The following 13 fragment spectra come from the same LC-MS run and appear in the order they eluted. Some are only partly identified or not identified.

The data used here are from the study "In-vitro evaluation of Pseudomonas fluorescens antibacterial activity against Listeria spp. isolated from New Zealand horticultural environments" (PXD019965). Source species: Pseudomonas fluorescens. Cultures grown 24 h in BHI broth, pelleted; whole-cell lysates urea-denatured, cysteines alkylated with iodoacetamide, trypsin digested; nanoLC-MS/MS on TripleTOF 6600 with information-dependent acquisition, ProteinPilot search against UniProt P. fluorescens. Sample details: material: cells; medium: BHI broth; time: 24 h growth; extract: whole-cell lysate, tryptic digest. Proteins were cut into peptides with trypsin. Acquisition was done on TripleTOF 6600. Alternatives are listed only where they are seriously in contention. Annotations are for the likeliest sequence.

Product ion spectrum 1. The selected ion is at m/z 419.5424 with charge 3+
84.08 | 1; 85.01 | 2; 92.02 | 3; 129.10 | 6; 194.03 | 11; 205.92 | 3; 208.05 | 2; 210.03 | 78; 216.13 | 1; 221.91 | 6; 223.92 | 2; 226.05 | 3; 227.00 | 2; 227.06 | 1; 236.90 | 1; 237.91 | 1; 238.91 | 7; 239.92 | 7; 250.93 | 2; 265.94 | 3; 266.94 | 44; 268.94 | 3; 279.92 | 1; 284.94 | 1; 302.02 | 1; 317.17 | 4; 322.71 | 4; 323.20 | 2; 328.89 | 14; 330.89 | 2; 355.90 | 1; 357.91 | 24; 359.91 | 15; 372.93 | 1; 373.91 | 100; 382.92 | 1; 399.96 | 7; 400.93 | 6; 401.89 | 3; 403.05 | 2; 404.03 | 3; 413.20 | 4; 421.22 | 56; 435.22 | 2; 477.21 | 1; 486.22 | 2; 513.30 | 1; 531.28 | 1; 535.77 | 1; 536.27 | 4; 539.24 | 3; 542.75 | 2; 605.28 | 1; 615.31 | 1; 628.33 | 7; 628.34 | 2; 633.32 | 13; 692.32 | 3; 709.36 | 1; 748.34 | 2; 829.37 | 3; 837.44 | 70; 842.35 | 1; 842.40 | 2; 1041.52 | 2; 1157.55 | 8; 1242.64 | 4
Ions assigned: 605.28 y5; 692.32 y6; 829.37 y7; 535.77 y9++; 1157.55 y10
Candidate: VSQLHSQC[Carbamidomethyl]AAR (confidence 90%)

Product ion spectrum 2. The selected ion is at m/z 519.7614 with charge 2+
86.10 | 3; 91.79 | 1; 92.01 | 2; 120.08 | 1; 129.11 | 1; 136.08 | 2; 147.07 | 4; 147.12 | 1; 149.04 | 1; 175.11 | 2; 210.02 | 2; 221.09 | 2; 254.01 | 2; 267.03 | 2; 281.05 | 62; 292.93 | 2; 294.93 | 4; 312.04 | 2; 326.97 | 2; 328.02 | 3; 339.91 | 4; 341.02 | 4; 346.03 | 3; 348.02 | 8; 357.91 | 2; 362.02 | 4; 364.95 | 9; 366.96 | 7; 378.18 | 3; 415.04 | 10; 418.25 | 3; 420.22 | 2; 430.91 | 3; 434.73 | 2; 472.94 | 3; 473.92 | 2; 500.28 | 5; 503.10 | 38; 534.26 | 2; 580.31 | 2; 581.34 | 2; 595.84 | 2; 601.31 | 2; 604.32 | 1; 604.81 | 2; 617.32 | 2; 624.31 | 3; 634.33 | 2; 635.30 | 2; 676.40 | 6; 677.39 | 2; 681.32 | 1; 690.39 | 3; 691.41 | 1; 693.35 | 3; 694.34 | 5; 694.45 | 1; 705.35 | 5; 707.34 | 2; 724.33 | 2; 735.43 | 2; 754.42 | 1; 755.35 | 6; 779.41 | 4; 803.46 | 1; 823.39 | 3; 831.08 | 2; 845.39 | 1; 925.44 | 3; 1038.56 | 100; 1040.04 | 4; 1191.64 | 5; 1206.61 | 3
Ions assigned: 634.33 y6; 705.35 y7; 925.44 y9; 534.26 b5; 635.30 b6; 86.10 imm. L/I; 136.08 imm. Y
Candidate: LGYAETGTAR (confidence 90%)

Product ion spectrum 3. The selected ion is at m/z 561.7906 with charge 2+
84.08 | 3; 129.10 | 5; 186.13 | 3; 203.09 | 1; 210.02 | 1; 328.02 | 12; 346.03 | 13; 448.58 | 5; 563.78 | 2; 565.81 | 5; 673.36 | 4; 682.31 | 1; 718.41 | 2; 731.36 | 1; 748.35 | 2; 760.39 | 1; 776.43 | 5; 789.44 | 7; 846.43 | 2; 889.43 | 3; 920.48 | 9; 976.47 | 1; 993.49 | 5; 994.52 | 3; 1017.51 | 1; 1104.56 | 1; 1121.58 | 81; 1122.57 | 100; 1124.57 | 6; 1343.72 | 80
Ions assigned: 718.41 y6; 789.44 y7; 920.48 y8; 203.09 b2; 976.47 b9; 129.10 y1-H2O; 84.08 imm. K-NH3
Candidate: AMMANLSKEK (confidence 90%)

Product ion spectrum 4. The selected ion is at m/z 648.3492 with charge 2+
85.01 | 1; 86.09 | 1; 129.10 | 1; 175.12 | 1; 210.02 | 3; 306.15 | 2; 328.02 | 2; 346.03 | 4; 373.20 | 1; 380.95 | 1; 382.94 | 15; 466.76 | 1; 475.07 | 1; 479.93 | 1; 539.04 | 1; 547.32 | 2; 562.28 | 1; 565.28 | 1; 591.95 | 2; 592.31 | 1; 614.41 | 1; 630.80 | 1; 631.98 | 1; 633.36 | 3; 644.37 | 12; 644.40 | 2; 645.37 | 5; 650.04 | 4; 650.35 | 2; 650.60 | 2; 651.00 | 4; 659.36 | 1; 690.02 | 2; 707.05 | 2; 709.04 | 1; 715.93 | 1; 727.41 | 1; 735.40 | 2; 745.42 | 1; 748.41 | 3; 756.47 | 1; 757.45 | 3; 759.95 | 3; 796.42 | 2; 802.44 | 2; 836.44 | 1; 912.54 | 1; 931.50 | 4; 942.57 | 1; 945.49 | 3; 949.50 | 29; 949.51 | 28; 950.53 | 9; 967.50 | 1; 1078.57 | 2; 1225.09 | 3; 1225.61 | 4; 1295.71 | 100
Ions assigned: 659.36 y6; 796.42 y7; 836.44 b8; 949.51 b9; 1078.57 b10; 129.10 y1-H2O; 931.50 b9-H2O; 86.09 imm. L/I
Candidate: LSEGLHQAIEAK (confidence 90%)

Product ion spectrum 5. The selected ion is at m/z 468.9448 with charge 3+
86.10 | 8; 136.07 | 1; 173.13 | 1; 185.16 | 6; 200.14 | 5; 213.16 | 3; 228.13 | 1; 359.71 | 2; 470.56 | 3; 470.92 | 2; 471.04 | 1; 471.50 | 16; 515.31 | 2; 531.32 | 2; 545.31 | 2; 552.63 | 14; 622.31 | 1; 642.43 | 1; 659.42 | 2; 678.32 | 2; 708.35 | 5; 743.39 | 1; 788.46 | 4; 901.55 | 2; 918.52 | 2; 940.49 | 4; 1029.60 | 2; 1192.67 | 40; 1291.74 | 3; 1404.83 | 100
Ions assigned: 531.32 y4; 659.42 y5; 788.46 y6; 901.55 y7; 1029.60 y9; 515.31 y9++; 1192.67 y10; 1291.74 y11; 213.16 b2; 185.16 a2; 1404.83 parent; 86.10 imm. L/I; 136.07 imm. Y
Candidate: IVYGALEKVKER (confidence 99%)

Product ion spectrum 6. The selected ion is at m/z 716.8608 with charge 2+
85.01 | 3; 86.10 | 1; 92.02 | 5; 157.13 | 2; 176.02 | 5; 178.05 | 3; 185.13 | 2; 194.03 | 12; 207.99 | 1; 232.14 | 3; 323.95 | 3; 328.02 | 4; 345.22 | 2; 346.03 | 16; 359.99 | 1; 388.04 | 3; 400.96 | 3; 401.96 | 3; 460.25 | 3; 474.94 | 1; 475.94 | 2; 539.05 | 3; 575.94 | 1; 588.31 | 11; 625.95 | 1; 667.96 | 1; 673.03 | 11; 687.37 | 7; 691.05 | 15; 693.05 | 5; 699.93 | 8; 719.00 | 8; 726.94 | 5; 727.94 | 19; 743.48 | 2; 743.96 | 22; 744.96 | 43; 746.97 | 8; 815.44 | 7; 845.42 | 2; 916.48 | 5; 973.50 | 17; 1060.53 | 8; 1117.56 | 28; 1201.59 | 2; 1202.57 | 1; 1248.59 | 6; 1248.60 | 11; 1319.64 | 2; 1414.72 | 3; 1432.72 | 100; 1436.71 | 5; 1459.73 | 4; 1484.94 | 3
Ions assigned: 232.14 y2; 345.22 y3; 460.25 y4; 588.31 y5; 687.37 y6; 815.44 y7; 916.48 y8; 973.50 y9; 1060.53 y10; 1117.56 y11; 1248.60 y12; 1319.64 y13; 185.13 b2; 845.42 b9; 1201.59 b12; 157.13 a2; 1432.72 parent; 86.10 imm. L/I
Candidate: IAMGSGTQVQDIGR (confidence 99%)

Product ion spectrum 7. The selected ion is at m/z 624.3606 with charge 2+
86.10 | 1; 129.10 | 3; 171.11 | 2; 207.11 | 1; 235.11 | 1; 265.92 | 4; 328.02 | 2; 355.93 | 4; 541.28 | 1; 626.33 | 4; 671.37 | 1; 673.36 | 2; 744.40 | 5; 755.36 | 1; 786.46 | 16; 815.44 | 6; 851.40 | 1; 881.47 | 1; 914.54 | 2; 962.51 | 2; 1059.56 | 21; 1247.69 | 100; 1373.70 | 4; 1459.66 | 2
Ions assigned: 786.46 y7; 914.54 y8; 235.11 b2; 129.10 y1-H2O; 207.11 a2; 86.10 imm. L/I
Candidate: SFVKPAC[Carbamidomethyl]VIVK (confidence 90%)

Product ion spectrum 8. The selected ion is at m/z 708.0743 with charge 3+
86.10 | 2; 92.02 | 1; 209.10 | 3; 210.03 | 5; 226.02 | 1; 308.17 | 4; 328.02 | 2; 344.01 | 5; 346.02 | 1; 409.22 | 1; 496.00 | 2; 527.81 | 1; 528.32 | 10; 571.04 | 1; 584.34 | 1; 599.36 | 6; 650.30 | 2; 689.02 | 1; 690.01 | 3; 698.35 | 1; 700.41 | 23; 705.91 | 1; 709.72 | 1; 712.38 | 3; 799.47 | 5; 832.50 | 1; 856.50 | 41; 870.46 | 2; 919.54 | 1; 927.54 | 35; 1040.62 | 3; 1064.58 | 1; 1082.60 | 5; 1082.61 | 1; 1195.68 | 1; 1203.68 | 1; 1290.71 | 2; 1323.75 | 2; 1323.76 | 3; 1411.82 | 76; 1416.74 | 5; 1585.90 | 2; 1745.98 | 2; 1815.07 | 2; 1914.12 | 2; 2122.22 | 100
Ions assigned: 528.32 y5; 599.36 y6; 700.41 y7; 799.47 y8; 856.50 y9; 927.54 y10; 1040.62 y11; 1203.68 y12; 1290.71 y13; 1585.90 y16; 1815.07 y18; 1914.12 y19; 209.10 b2; 308.17 b3; 409.22 b4; 832.50 b8; 919.54 b9; 1082.60 b10; 1195.68 b11; 1323.75 b13; 1064.58 b10-H2O; 1745.98 b18-NH3; 86.10 imm. L/I
Candidate: AHVTKPVVSYIAGVTAPAGKR (confidence 99%)

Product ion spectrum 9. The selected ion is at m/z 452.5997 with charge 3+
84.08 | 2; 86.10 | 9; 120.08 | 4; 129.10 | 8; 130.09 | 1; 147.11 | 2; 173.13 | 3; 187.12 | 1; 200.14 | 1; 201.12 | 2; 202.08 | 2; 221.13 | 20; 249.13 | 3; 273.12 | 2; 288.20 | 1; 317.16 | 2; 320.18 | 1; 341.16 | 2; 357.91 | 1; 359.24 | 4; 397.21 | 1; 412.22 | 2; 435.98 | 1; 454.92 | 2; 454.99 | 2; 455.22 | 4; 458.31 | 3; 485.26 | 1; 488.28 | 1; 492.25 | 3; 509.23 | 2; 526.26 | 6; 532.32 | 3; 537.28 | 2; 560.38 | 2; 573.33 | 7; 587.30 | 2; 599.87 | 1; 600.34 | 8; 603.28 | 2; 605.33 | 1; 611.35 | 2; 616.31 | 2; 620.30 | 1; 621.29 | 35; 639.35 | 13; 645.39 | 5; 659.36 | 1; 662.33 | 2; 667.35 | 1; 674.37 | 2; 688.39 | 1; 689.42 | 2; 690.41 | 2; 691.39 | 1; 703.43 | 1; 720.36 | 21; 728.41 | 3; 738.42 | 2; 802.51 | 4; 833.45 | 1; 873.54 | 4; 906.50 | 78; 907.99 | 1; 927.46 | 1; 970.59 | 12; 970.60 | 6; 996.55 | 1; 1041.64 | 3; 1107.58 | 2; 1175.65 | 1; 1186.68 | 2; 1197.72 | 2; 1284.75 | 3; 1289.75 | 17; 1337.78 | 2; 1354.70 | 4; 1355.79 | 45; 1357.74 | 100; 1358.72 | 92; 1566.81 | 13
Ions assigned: 147.11 y1; 560.38 y5; 689.42 y6; 802.51 y7; 873.54 y8; 970.59 y9; 1197.72 y11; 1284.75 y12; 273.12 b3; 129.10 y1-H2O; 130.09 y1-NH3; 1355.79 parent; 84.08 imm. K-NH3; 86.10 imm. L/I
Candidate: ASNLPAIETALKK (confidence 90%)

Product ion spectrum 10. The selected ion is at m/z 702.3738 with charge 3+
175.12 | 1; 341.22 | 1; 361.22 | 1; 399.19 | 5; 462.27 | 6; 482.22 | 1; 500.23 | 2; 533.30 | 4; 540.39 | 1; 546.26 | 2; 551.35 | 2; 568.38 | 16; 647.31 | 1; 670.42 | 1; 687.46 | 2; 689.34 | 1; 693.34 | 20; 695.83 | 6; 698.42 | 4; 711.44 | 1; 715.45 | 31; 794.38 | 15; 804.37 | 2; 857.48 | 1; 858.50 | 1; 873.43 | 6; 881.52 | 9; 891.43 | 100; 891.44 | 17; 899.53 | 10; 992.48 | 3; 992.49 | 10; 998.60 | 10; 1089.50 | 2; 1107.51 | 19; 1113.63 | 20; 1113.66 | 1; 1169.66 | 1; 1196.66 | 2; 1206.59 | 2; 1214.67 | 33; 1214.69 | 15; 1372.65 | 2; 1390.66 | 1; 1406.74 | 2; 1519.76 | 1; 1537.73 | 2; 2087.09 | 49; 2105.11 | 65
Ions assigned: 175.12 y1; 361.22 y3; 462.27 y4; 533.30 y5; 693.34 y6; 794.38 y7; 891.43 y8; 992.49 y9; 1107.51 y10; 1206.59 y11; 647.31 y12++; 1390.66 y13; 695.83 y13++; 1537.73 y14; 568.38 b5; 715.45 b6; 899.53 b8; 998.60 b9; 1113.63 b10; 1214.67 b11; 873.43 y8-H2O; 1089.50 y10-H2O; 1372.65 y13-H2O; 551.35 b5-NH3; 698.42 b6-NH3; 881.52 b8-H2O; 1196.66 b11-H2O; 687.46 a6; 2105.11 parent; 399.19 int(PSVD); 500.23 int(PSVDT)
Candidate: KVLNIFPSVDTPTC[Carbamidomethyl]ATSVR (confidence 99%)

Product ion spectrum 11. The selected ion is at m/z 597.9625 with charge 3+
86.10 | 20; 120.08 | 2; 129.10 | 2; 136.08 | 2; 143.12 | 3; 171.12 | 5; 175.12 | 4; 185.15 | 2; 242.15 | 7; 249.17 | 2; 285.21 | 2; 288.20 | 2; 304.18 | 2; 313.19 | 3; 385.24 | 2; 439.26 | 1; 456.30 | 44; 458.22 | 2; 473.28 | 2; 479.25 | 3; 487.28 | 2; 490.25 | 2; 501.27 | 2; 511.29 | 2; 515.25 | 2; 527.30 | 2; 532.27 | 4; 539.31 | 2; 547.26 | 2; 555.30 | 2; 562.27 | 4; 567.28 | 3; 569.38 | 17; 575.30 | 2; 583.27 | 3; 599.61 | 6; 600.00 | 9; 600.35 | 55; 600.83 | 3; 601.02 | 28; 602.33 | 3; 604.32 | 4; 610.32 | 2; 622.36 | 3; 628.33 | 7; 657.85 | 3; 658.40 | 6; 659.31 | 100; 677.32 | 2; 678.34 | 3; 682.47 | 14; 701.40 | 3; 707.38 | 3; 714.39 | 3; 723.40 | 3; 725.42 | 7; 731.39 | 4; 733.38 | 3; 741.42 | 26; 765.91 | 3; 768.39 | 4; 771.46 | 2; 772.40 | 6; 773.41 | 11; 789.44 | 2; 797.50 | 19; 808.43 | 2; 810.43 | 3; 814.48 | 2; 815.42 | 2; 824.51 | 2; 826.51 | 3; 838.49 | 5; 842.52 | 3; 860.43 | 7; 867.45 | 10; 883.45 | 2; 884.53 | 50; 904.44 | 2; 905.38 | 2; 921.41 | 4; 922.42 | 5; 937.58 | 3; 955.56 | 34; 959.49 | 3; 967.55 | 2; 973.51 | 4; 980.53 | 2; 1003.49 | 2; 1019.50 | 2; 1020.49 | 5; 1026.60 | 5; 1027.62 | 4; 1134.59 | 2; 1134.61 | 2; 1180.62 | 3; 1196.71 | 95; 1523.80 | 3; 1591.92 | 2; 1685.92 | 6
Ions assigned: 175.12 y1; 562.27 y5; 659.31 y6; 772.40 y7; 678.34 b6; 921.41 b9; 1020.49 b10; 86.10 imm. L/I; 120.08 imm. F
Candidate: SC[Carbamidomethyl]GFLIADGVLPSNEGR (confidence 45%); alternatively SC[Carbamidomethyl]GFLIADGVIPSNEGR (confidence 45%)

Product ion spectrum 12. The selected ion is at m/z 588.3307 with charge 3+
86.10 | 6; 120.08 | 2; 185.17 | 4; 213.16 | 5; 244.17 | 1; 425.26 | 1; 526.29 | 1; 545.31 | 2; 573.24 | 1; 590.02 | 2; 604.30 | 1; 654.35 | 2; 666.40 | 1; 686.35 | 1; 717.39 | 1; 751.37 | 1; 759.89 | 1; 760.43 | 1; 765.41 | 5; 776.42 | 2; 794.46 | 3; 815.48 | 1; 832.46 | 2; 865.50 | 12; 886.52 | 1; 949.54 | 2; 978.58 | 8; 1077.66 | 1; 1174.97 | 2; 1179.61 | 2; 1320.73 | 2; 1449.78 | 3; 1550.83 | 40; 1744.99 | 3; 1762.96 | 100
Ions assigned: 425.26 y3; 666.40 y5; 794.46 y6; 865.50 y7; 978.58 y8; 1077.66 y9; 1320.73 y11; 1449.78 y12; 1550.83 y13; 832.46 y14++; 213.16 b2; 185.17 a2; 86.10 imm. L/I
Candidate: VLTEENVIAQLQHLR (confidence 99%)

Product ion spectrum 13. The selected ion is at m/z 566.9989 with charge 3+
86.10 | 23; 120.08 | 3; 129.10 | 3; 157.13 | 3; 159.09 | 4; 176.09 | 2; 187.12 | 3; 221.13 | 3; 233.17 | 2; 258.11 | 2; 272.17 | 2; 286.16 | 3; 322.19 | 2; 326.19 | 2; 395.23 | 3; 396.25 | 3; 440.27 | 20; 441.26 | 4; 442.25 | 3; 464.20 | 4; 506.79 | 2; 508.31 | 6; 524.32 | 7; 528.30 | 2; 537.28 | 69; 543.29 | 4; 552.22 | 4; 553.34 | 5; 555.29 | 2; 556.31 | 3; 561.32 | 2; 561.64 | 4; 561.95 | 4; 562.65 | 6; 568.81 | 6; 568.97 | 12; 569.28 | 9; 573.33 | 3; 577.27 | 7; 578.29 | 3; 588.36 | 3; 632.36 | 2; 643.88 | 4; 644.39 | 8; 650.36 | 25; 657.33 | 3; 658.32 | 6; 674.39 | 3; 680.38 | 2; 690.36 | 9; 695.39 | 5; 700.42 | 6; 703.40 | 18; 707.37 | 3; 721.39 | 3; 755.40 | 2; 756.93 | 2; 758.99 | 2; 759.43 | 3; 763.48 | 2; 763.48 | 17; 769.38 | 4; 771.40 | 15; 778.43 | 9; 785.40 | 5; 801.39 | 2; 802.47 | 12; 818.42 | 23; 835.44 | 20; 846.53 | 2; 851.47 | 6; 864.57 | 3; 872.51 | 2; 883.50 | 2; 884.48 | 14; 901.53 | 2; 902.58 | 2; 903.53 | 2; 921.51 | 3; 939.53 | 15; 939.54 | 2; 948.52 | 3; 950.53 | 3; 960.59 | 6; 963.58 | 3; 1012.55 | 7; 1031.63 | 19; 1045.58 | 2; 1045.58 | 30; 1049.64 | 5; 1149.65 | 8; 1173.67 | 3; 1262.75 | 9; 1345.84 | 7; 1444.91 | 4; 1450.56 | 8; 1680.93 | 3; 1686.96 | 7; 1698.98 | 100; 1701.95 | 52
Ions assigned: 322.19 y2; 537.28 y4; 650.36 y5; 721.39 y6; 778.43 y7; 835.44 y8; 948.52 y9; 1045.58 y10; 1173.67 y11; 643.88 y12++; 700.42 y13++; 864.57 b8; 1049.64 b11; 632.36 y5-H2O; 703.40 y6-H2O; 818.42 y8-NH3; 395.23 b4-H2O; 508.31 b5-H2O; 846.53 b8-H2O; 960.59 b10-H2O; 1031.63 b11-H2O; 561.32 parent-NH3+++; 1698.98 parent; 86.10 imm. L/I; 120.08 imm. F
Candidate: EGLLLKPLGGALSQFR (confidence 99%)